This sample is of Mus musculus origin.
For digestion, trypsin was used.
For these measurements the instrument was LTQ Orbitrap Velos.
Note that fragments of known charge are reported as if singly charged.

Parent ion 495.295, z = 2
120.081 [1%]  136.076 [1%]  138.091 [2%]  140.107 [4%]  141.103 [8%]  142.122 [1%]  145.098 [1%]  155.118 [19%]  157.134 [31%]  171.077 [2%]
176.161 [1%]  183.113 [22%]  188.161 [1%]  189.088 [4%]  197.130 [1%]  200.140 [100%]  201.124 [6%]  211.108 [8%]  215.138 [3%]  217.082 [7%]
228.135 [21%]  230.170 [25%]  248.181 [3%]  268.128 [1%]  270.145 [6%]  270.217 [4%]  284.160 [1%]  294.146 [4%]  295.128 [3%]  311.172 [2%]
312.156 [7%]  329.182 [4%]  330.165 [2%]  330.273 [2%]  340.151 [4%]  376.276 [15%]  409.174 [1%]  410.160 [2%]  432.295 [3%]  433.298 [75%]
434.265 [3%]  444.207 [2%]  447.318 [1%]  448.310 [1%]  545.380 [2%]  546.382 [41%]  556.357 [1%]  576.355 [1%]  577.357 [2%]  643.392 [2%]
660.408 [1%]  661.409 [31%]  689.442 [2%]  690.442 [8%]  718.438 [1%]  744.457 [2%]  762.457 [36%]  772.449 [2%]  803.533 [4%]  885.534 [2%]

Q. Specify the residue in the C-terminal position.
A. K = lysine.

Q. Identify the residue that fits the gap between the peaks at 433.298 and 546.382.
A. The observed gap, 113.084, agrees with the residue mass of leucine or isoleucine (L/I), 113.084.

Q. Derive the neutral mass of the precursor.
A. Using (m/z − 1.00728) × 2, the mass is 988.575 Da.

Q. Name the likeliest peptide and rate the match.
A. NLTDLGK(tmt) 0.98

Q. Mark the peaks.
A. y1 (376.276), y2 (433.298), y3 (546.382), y4 (661.409), y5 (762.457), b2 (228.135), b3 (329.182), b4 (444.207), y4-H2O (643.392), b2-NH3 (211.108), b3-H2O (311.172), b3-NH3 (312.156), a2 (200.140), internal-TD-CO (189.088), internal-LT-H2O (197.130), internal-LT (215.138), internal-TD (217.082), internal-LTD (330.165), whole tag (230.170)

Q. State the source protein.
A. Synaptosomal-associated protein 25 (Snap25, P60879), residues 77 to 83.

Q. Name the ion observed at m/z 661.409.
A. Ion y4 is the peak at m/z 661.409: the last 4 residues (DLGK), charge 1+.